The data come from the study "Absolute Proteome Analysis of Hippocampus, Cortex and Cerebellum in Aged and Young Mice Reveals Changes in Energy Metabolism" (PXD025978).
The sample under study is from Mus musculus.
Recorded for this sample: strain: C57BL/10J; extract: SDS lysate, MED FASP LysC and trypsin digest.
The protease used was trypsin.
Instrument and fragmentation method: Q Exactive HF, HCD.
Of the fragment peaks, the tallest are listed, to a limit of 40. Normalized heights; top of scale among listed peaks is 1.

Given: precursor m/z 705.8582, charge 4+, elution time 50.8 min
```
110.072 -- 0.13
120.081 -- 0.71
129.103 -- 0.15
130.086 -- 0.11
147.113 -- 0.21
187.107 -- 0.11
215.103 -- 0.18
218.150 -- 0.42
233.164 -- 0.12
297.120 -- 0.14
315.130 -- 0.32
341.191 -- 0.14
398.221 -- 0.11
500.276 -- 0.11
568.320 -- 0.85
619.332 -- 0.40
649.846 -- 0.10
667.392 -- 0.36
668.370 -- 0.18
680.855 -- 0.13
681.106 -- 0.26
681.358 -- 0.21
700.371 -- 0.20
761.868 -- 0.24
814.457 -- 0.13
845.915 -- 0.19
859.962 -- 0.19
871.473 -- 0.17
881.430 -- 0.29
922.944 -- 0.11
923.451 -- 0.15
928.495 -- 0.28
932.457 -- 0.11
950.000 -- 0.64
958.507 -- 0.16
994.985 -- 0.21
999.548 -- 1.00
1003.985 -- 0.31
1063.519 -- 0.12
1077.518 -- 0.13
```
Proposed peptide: VDSEGISPNRTSHAAPAATSGFVGAVGHK
Posterior probability: 0.90
Mods: none | Chemical formula: C120H190N38O41 | Precursor error: +3.1 ppm | Share of listed intensity explained: 51% | Cleavages seen: 11 of 28 | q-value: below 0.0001 | Source protein: Peroxisomal multifunctional enzyme type 2 (Hsd17b4, P51660) | Position in protein: 302-330 | Organism: Mus musculus | Precursor neutral mass: 2819.404 Da | Order not shown by the fragments: V1-D2, S3-A15, P16-A17, G24-V26, G27-H28
Identified fragments: 110.072 Imm-H, 120.081 Imm-F, 129.103 y1-H2O, 130.086 y1-NH3, 147.113 y1, 187.107 a2, 215.103 b2, 341.191 y3, 568.320 y6, 649.846 y14^2+, 667.392 y7, 761.868 b15^2+, 814.457 y8, 845.915 b17^2+, 871.473 y9, 881.430 b18^2+, 922.944 b19-H2O^2+, 923.451 b19-NH3^2+, 958.507 y10, 994.985 b21-H2O^2+, 1003.985 b21^2+, 1077.518 b22^2+